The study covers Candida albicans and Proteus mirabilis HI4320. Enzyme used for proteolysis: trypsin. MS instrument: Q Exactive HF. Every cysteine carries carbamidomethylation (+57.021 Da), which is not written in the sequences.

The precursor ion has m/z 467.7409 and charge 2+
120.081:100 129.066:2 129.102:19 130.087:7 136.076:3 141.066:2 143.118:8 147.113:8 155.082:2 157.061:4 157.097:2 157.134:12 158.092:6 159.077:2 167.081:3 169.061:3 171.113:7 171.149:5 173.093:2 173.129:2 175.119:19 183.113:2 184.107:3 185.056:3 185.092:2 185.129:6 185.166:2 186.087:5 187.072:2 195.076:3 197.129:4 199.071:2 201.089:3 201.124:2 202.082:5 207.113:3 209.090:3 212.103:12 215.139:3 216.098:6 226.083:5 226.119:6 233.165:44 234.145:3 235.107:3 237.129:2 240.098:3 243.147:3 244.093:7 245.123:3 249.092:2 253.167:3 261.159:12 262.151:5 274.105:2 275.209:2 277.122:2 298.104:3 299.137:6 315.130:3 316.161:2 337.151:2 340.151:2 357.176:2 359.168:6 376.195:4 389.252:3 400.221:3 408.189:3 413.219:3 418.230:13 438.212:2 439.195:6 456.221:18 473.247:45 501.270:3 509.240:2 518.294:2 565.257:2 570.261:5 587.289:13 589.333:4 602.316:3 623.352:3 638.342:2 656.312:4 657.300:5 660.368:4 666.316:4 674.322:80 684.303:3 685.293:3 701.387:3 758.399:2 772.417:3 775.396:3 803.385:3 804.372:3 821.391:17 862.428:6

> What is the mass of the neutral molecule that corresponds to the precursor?
By the relation M = (m/z − 1.00728) × 2, M is 933.467 Da.

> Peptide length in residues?
Number of residues: 8.

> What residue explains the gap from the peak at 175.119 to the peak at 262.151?
The match is serine (S): gap 87.032, residue mass 87.032.

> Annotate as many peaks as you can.
Imm-F = 120.081; y1-NH3 = 158.092; y1 = 175.119; internal NP-CO = 184.107; internal SN = 202.082; internal FS-CO = 207.113; internal NP = 212.103; a2 = 233.165; internal FS = 235.107; y4(2+) = 237.129; b2-H2O = 243.147; y2-NH3 = 245.123; b2 = 261.159; y2 = 262.151; internal SNP = 299.137; y3-NH3 = 359.168; y3 = 376.195; y4-NH3 = 456.221; y4 = 473.247; y5-NH3 = 570.261; y5 = 587.289; y6-NH3 = 657.300; y6 = 674.322; y7-H2O = 803.385; y7-NH3 = 804.372; y7 = 821.391

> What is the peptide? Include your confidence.
1. LFSNPNSR [99%]

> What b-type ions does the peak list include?
b2.

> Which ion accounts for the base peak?
m/z 120.081 represents Imm-F, namely the immonium ion of phenylalanine.